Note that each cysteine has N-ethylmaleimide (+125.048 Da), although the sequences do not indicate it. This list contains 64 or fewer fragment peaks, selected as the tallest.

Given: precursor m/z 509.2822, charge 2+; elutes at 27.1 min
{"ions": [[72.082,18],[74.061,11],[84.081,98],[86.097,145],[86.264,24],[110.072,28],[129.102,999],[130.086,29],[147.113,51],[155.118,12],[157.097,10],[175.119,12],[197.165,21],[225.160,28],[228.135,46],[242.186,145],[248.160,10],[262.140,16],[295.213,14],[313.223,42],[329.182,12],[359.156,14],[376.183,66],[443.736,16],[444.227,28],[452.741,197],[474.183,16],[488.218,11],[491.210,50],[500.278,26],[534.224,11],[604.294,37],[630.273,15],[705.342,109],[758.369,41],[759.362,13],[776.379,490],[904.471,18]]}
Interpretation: LKATIDNDK (confident, 99%)
Elemental formula: C43H76N12O16 | Calculated monoisotopic mass: 1016.5502 Da | Precursor mass error: -0.4 ppm | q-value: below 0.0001 | Residues the ladder does not order: none
Annotation: immonium T 74.06, immonium K-NH3 84.08, immonium L/I 86.10, y1-H2O 129.10, y1-NH3 130.09, y1 147.11, b2-NH3 225.16, b2 242.19, y2 262.14, b3-H2O 295.21, b3 313.22, y3-NH3 359.16, y3 376.18, y8-H2O^2 443.74, y8-NH3^2 444.23, y8^2 452.74, y4-NH3 474.18, y4 491.21, p-H2O^2 500.28, y5 604.29, y6 705.34, y7-H2O 758.37, y7 776.38, y8 904.47

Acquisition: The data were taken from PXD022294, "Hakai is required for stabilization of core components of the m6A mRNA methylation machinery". The sample was taken from Drosophila melanogaster. Conditions of this sample: strain: S2R+; material: cells; genotype: control knockdown (lacZ dsRNA). Protease: trypsin. MS/MS on Q Exactive Plus, fragmentation by HCD.